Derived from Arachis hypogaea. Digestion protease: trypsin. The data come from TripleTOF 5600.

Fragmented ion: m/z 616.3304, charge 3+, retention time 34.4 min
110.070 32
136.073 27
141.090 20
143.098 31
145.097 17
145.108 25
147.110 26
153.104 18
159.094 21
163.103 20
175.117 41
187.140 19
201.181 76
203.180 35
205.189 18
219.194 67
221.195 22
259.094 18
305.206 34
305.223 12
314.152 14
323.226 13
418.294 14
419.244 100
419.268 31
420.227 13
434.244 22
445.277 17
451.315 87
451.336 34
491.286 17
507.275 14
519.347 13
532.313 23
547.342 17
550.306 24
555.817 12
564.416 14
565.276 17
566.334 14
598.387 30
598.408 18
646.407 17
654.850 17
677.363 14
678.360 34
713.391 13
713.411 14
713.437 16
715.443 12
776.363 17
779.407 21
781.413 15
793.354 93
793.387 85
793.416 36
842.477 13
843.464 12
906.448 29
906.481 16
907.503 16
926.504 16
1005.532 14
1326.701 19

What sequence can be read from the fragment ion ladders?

The precursor sits at m/z 616.3304 with charge 3+, so the neutral mass is 1845.969 Da.

y ladder as read from the C-terminus, with water plus a proton (19.018) as the base:
y1 451.315: +432.297 = K(+304.21)
y2 598.387: +147.072 = F
y3 713.411: +115.024 = D
The whole peptide (MH+) lies 1133.57 above the last y ion, matching a gap (residues unknown)

Take a proton (1.007) as the start and read the b series from the N-terminus:
b2 550.306: +549.299 = possibly M + N, after taking off the terminal +304.21
b3 678.360: +128.054 = Q
b4 793.387: +115.027 = D
b5 906.481: +113.094 = L/I
b6 1005.532: +99.051 = V

Between the cleavages of b 1005.532 and y 713.411, by the precursor mass: 129.04 = E

From these steps alone: [gap 549.299]QDLVEDFK[+304.2054]. Each L may be isoleucine.

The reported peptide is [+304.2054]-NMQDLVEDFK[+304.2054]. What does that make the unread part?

549.299: [+304.2054]-NM, 549.289 by calculation
Peptide mass: 1845.976 Da (calculated).

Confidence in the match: 99%
Labelled peaks: 451.315 (y1+) | 598.387 (y2+) | 713.411 (y3+) | 550.306 (b2+) | 678.360 (b3+) | 793.387 (b4+) | 906.481 (b5+) | 1005.532 (b6+) | 776.363 (b4-NH3+)